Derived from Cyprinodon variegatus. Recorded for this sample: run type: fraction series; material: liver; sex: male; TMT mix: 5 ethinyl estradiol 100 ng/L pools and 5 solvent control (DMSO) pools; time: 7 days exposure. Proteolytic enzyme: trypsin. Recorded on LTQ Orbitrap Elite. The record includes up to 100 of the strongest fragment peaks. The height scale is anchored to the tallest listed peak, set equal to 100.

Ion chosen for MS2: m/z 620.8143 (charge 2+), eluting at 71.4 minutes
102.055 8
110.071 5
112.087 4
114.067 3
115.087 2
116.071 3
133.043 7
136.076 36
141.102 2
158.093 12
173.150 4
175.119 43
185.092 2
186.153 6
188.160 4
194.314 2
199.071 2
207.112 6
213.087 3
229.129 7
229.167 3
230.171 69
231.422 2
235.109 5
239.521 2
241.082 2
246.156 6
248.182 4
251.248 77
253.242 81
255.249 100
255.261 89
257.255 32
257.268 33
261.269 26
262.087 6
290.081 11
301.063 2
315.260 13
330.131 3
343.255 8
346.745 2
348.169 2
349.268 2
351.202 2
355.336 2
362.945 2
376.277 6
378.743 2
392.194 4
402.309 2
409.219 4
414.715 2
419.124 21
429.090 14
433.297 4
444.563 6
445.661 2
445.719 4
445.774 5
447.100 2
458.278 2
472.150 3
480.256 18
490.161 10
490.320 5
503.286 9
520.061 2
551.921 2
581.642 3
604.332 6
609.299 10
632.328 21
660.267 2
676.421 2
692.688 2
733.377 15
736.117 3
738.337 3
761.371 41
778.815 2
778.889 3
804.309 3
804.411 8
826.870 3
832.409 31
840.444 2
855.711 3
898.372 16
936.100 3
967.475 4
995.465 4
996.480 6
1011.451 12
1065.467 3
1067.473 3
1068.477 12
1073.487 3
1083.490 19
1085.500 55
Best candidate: [TMT6plex]-IC[Carbamidomethyl]EEAYAR
Confidence in the match: 0.99
Alternative assignments: none close
PTMs: a TMT 6/10/11-plex tag on the N-terminus and carbamidomethylation on C2
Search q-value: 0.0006
Stretches of unproven order: none
Fragment matches: 175.119 (y1), 246.156 (y2), 409.219 (y3), 480.256 (y4), 609.299 (y5), 738.337 (y6), 898.372 (y7), 343.255 (b1), 503.286 (b2), 632.328 (b3), 761.371 (b4), 832.409 (b5), 995.465 (b6), 158.093 (y1-17), 229.129 (y2-17), 392.194 (y3-17), 315.260 (a1), 604.332 (a3), 733.377 (a4), 804.411 (a5), 967.475 (a6), 330.131 (internal EEA), 419.124 (internal C[Carbamidomethyl]EE), 490.161 (internal C[Carbamidomethyl]EEA), 102.055 (E immonium), 112.087 (R-17 immonium), 133.043 (C(cam) immonium), 136.076 (Y immonium), 230.171 (tag ion)